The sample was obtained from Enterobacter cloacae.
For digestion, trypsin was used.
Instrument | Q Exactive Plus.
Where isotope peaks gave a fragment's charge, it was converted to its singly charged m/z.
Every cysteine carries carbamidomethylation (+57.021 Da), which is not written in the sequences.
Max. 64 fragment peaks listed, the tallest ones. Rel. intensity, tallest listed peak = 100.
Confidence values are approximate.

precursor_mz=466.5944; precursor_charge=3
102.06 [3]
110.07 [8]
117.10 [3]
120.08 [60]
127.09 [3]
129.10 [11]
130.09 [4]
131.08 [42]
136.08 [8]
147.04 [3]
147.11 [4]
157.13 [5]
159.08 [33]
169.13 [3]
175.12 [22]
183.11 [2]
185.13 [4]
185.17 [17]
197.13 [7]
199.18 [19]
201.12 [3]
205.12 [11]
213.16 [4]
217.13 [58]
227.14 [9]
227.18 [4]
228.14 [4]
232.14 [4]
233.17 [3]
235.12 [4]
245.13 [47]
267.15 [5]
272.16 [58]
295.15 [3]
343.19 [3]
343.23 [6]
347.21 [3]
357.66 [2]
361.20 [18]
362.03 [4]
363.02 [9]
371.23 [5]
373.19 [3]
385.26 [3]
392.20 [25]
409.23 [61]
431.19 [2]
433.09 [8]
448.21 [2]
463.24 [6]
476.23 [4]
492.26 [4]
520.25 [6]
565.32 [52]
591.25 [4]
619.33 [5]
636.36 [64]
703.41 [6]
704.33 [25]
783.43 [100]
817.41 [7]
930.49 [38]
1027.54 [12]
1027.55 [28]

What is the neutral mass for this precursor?
The m/z less the proton mass (1.00728), all multiplied by 3, is 1396.761 Da.

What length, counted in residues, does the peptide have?
Its length is 13 residues.

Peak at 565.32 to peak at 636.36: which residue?
Between the peaks lies a gap of 71.04, matching alanine (A), for which the residue mass is 71.04.

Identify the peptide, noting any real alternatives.
SALVPFFAGVPHR (confident)

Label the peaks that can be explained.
[(110.07, "Imm-H"), (120.08, "Imm-F"), (131.08, "a2"), (157.13, "AL-CO internal"), (159.08, "b2"), (169.13, "VP-CO internal"), (175.12, "y1"), (185.13, "AL internal"), (185.17, "LV-CO internal"), (197.13, "VP internal"), (205.12, "y3^2"), (213.16, "LV internal"), (217.13, "PF-CO internal"), (228.14, "AGV internal"), (235.12, "PH internal"), (245.13, "PF internal"), (267.15, "FF-CO internal"), (272.16, "b3"), (295.15, "FF internal"), (343.23, "a4"), (371.23, "b4"), (392.20, "y3-NH3"), (409.23, "y3"), (463.24, "PFFA internal"), (520.25, "PFFAG internal"), (565.32, "y5"), (619.33, "y6-NH3"), (636.36, "y6"), (783.43, "y7"), (930.49, "y8"), (1027.55, "y9")]

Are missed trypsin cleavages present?
No missed cleavages.